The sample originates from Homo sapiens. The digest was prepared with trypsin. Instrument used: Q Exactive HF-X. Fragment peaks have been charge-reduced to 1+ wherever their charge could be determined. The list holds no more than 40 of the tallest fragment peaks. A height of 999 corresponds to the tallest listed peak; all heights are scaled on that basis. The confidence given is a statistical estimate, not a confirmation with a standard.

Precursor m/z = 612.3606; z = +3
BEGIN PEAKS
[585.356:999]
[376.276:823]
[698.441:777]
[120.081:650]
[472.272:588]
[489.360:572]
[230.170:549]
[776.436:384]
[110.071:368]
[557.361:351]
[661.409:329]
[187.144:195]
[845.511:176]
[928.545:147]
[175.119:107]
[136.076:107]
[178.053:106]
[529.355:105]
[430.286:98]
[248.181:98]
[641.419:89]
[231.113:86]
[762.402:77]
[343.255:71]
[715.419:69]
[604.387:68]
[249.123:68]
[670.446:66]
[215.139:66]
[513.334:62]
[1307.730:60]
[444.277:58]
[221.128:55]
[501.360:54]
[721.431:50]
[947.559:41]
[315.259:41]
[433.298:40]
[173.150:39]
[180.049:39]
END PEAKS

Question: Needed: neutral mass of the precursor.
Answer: By the relation M = (m/z − 1.00728) × 3, M is 1834.060 Da.

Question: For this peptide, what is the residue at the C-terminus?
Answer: It is lysine (K).

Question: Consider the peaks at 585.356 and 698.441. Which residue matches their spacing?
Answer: gap=113.085; residue=leucine or isoleucine (L/I); residue mass=113.084

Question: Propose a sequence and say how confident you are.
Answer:
  (+229.16)-AGNILFTLDGDIK(+229.16) - 0.99

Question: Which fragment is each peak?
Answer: {"imm(F)": 120.081, "internal TL-CO": 187.144, "internal TL": 215.139, "internal FT-CO": 221.128, "cleaved tag": 230.170, "internal FT-H2O": 231.113, "internal FT": 249.123, "y1": 376.276, "a3": 444.277, "b3": 472.272, "y2": 489.360, "a4": 557.361, "b4": 585.356, "y3": 604.387, "y4": 661.409, "a5": 670.446, "b5": 698.441, "y5": 776.436, "b6": 845.511, "b7-H2O": 928.545}

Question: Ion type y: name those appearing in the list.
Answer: y1, y2, y3, y4 and y5.

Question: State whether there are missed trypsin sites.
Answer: It has none.

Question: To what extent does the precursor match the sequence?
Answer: Error -0.3 ppm vs. calculated m/z 612.3608.

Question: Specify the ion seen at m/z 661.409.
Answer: That peak, m/z 661.409, is y4: the last 4 residues (GDIK), charge 1+.